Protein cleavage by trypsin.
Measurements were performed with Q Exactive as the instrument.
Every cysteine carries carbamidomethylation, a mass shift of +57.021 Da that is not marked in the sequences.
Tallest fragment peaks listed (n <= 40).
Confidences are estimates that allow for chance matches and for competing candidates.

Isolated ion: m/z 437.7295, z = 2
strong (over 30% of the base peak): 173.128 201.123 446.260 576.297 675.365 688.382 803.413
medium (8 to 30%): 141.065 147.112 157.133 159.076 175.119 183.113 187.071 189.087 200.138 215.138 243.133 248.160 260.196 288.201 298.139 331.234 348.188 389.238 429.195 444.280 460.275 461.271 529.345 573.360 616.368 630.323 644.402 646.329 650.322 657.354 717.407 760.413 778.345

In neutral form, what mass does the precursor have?
Evaluating 2 × (m/z − 1.00728) gives 873.444 Da.

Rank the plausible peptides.
ADDEIIAK (98%)

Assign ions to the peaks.
147.11 y1, 159.08 a2, 187.07 b2, 200.14 y2-H2O, 201.12 y2-NH3, 331.23 y3, 573.36 y5, 688.38 y6, 803.41 y7